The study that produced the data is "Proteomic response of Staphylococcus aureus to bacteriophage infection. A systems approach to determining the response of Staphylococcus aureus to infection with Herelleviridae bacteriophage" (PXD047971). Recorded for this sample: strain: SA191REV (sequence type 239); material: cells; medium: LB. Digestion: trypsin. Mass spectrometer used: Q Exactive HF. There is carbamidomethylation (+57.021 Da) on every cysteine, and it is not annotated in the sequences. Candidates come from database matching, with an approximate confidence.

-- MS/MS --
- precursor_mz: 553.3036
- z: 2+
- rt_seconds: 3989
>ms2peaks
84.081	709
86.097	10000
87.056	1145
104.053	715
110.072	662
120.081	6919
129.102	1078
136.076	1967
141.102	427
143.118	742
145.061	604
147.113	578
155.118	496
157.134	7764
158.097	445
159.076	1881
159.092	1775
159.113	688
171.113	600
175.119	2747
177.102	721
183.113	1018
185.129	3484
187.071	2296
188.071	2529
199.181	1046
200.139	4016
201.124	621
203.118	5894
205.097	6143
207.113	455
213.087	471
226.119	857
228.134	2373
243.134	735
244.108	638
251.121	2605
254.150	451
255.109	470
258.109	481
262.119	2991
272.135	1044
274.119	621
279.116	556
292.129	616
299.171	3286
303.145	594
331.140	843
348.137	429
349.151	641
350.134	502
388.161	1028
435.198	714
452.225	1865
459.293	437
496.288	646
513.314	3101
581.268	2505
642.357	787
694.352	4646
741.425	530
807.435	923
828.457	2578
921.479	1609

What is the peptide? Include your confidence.
#1 AINIIEYNR, firm

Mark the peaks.
  86.097 imm L/I
  87.056 imm N
  136.076 imm Y
  157.134 a2
  175.119 y1
  185.129 b2
  272.135 y2-NH3
  299.171 b3
  435.198 y3-NH3
  452.225 y3
  581.268 y4
  694.352 y5
  807.435 y6
  921.479 y7

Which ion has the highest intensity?
The ion imm L/I accounts for m/z 86.097: the immonium ion of leucine or isoleucine.

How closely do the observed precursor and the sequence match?
The calculated m/z equals 553.3037; accordingly, the error equals -0.1 ppm.